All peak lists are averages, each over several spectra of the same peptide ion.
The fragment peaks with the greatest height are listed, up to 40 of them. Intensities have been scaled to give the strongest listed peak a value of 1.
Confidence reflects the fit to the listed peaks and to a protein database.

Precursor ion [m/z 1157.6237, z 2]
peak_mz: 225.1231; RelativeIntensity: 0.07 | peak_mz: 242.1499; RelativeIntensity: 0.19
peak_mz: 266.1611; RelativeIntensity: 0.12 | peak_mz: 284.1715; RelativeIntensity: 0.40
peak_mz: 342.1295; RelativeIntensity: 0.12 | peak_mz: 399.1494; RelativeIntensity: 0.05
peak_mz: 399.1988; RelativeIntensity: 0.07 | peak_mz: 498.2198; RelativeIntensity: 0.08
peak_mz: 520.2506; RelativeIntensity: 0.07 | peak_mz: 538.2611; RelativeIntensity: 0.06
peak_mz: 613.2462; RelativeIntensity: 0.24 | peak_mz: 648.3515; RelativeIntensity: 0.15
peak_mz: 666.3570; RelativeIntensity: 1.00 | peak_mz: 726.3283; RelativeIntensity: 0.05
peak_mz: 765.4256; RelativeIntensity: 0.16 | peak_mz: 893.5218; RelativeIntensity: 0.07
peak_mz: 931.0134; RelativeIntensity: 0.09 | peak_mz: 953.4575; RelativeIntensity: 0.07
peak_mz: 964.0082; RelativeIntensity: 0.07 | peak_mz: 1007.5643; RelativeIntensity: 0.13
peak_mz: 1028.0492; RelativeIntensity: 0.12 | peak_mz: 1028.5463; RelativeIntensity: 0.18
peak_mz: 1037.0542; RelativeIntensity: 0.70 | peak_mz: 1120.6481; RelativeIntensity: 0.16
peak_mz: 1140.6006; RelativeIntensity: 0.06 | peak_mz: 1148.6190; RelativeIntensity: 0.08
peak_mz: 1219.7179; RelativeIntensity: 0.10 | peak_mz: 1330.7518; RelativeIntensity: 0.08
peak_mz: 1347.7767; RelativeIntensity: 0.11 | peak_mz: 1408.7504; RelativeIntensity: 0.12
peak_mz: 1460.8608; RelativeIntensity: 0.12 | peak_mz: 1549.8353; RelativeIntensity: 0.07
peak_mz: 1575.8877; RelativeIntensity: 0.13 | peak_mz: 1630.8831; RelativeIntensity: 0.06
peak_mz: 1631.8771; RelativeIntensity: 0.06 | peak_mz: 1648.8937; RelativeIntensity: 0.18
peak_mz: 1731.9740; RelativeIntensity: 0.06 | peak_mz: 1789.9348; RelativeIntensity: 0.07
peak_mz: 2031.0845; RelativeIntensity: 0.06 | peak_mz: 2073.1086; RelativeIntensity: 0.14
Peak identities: y2 +HK (284.1715), y3 +D (399.1988), y6 +PGL (666.3570), y7 +V (765.4256), y8 +K (893.5218), y9 +N (1007.5643), y10 +L (1120.6481), y11 +V (1219.7179), y12 +Q (1347.7767), y13 +I (1460.8608), y14 +D (1575.8877), y16 +GV (1731.9740), y17(2+) +E (931.0134), y19 +PD (2073.1086), y19(2+) (1037.0542), b2 +LQ (242.1499), b14 (1549.8353), b15 +V (1648.8937), b19 (2031.0845), y2-H2O (266.1611), y6-H2O (648.3515), y12-NH3 (1330.7518), y19-H2O(2+) (1028.0492), y19-NH3(2+) (1028.5463), b2-NH3 (225.1231), b15-H2O (1630.8831), b15-NH3 (1631.8771), p-H2O(2+) (1148.6190), internal PDE (342.1295), internal PDEG (399.1494), internal PDEGV (498.2198), internal PGLDH (520.2506), internal PDEGVD (613.2462)
Match: LQPDEGVDIQVLNKVPGLDHK (firm)
Modified residues: none; Formula: C102H168N28O33; Monoisotopic mass: 2313.2329 Da; Explained intensity: 91%; Protein match: Glucose-6-phosphate 1-dehydrogenase (zwf, P0AC53); Position in protein: 376-396; Stretches of unproven order: L1-Q2, P3-D4, G6-V7, P16-L18, H20-K21

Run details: Species sampled: Escherichia coli. Ion dissociation was performed by HCD.